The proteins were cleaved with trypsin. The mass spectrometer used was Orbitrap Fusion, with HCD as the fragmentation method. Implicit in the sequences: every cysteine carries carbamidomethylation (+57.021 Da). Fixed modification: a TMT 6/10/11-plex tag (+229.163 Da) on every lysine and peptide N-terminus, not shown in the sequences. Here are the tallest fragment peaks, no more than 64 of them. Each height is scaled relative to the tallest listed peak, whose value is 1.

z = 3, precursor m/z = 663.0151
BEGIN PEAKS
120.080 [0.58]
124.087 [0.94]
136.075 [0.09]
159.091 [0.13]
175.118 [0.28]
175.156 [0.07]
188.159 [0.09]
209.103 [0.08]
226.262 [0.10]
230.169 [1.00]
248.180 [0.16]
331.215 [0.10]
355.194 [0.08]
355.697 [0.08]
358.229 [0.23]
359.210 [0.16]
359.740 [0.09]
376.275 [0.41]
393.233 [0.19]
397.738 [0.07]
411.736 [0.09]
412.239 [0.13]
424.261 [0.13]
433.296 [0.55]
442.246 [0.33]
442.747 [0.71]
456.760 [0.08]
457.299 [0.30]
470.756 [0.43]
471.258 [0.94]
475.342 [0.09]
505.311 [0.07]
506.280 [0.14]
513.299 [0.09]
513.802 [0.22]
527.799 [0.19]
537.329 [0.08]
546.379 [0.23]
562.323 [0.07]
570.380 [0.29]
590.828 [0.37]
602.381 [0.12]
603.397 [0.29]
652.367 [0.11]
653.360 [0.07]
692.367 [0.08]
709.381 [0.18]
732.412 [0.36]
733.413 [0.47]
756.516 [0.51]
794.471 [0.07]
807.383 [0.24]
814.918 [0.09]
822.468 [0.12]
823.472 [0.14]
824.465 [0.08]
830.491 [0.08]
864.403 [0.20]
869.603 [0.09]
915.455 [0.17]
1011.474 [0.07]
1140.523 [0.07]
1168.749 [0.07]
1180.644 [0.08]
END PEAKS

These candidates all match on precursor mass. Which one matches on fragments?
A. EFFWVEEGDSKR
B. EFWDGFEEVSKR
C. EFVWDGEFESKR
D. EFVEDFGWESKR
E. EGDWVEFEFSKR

Best fit: B

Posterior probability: 0.99
Fragment assignments: y1 (175.118) | y4++ (359.740) | y5++ (424.261) | y7++ (562.323) | y8 (1180.644) | y8++ (590.828) | y11++ (814.918) | b1 (359.210) | b2 (506.280) | b3 (692.367) | b4 (807.383) | b5 (864.403) | b6 (1011.474) | b7 (1140.523) | y3-NH3 (602.381) | y5-NH3 (830.491) | a1 (331.215) | Imm-F (120.080) | Imm-W (159.091) | cleaved tag (230.169)